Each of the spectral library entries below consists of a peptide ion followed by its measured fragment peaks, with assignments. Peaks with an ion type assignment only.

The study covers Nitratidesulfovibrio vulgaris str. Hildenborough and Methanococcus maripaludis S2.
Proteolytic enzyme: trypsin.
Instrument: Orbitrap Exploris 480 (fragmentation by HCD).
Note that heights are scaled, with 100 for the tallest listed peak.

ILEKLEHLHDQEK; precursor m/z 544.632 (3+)
-----
110.072 (15) H immonium
129.103 (92) y1-H2O
130.087 (11) y1-NH3
147.113 (21) y1
199.181 (67) a2
227.176 (22) b2
328.655 (10) y5++
387.189 (10) y3-NH3
404.215 (11) y3
506.937 (27) y12+++
519.243 (20) y4
574.791 (23) y9++
638.838 (46) y10++
656.303 (41) y5
694.355 (42) y11-H2O++
703.361 (100) y11++
759.903 (78) y12++
769.386 (19) y6
863.501 (15) b7
906.449 (20) y7
1035.492 (16) y8
1148.571 (14) y9
-----
Reliability: 99%

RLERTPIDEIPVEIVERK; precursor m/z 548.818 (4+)
-----
102.055 (11) E immonium
129.103 (17) y1-H2O
147.113 (9) y1
169.134 (48) int(PV-CO)
197.129 (25) int(PV)
432.258 (10) y3
485.291 (9) y8++
491.278 (25) b8++
531.328 (28) y4
555.800 (73) b9++
612.342 (100) b10++
644.410 (23) y5
660.868 (6) b11++
755.444 (6) y6-H2O
773.453 (35) y6
774.922 (36) b13++
872.523 (8) y7
969.575 (6) y8
-----
Reliability: 99%

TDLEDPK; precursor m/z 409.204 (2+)
-----
129.103 (96) y1-H2O
130.087 (45) y1-NH3
147.113 (89) y1
189.088 (19) a2
217.083 (25) b2
226.155 (11) y2-H2O
244.167 (100) y2
358.163 (10) int(DLE)
488.235 (10) y4
601.324 (35) y5
716.350 (19) y6
-----
Reliability: 99%

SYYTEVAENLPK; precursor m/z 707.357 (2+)
-----
129.103 (23) y1-H2O
136.076 (77) Y immonium
223.109 (100) a2
237.124 (10) int(YT-CO)
244.167 (43) y2
247.109 (7) int(YT-H2O)
251.104 (44) b2
265.119 (12) int(YT)
357.253 (8) y3
414.164 (11) b3
471.296 (11) y4
497.205 (7) b4-H2O
573.299 (9) y10-H2O++
600.337 (12) y5
626.245 (8) b5-H2O
671.376 (47) y6
770.446 (40) y7
899.487 (40) y8
1000.535 (60) y9
1145.580 (7) y10-H2O
1163.599 (37) y10
-----
Reliability: 90%

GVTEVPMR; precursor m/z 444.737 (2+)
-----
104.053 (5) M immonium
129.103 (84) a2
157.098 (24) b2
175.120 (31) y1
201.125 (11) int(VT)
203.104 (15) int(TE-CO)
213.088 (5) int(TE-H2O)
231.098 (35) int(TE)
240.135 (9) b3-H2O
258.146 (8) b3
330.168 (4) int(VTE)
366.690 (4) y6++
369.178 (10) b4-H2O
386.188 (16) y3-NH3
387.187 (6) b4
403.214 (85) y3
407.219 (4) y7-H2O++
435.732 (12) parent-H2O++
468.249 (3) b5-H2O
502.283 (74) y4
613.318 (4) y5-H2O
631.326 (39) y5
714.369 (4) y6-H2O
732.374 (100) y6
-----
Reliability: 99%